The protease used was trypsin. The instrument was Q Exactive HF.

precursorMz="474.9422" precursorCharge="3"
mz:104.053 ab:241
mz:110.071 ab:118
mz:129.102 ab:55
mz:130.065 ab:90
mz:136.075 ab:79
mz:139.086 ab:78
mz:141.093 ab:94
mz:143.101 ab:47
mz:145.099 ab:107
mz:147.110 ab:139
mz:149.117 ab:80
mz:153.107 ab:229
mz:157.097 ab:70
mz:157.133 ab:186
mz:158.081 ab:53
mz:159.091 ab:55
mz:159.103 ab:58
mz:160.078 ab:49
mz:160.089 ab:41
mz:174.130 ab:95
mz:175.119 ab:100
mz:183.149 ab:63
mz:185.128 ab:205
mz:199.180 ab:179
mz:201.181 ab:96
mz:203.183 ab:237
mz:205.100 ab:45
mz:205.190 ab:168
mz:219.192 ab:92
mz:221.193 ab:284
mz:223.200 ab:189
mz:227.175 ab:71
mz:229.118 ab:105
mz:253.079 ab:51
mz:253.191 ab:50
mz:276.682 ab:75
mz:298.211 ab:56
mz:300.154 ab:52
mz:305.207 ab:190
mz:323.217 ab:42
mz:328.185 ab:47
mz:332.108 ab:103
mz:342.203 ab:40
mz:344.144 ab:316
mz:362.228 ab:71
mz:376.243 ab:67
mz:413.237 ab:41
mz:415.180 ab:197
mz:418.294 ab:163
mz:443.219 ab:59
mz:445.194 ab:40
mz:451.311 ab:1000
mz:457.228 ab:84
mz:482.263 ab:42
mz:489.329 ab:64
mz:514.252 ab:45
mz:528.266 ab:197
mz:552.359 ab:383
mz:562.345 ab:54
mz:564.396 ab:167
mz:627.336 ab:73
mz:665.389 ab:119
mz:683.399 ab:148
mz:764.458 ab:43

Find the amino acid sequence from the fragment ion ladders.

With a charge of 3+, the precursor at m/z 474.9422 amounts to 1421.805 Da as a neutral molecule.

y ions: C-terminus first, starting mass water plus a proton (19.018):
y1 451.311: +432.293 = K(+304.21)
y2 552.359: +101.048 = T
y3 683.399: +131.040 = M
Last y ion to whole peptide (MH+): 739.41 = an unassigned stretch

b series, reading in from the N-terminus, initial value a proton (1.007):
b2 185.128: +184.121 = possibly A + L/I (order not shown)
b3 298.211: +113.083 = L/I
b4 413.237: +115.026 = D
b5 528.266: +115.029 = D

b 528.266 plus y 683.399 differs from the neutral mass plus two protons by 212.15 = possibly L/I + V (order not shown)

These singly charged ions give only part of the sequence: [184.121]LDD[212.15]MTK[+304.2054]. Mass does not tell L from I, so L stands for either.

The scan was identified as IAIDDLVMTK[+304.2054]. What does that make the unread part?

The gap of 184.121 is IA, calculated 184.121.
The gap of 212.15 is LV, calculated 212.152.
Calculated mass 1421.811 Da; observed 1421.805 Da.

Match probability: 99%
Fragment assignments:
* 104.053 = M immonium
* 157.133 = a2
* 185.128 = b2
* 276.682 = y2²⁺
* 298.211 = b3
* 300.154 = AID internal
* 305.207 = whole tag
* 328.185 = DLV internal
* 342.203 = y3²⁺
* 344.144 = IDD internal
* 413.237 = b4
* 415.180 = AIDD internal
* 451.311 = y1
* 457.228 = IDDL internal
* 528.266 = b5
* 552.359 = y2
* 665.389 = y3-H2O
* 683.399 = y3
* 764.458 = y4-H2O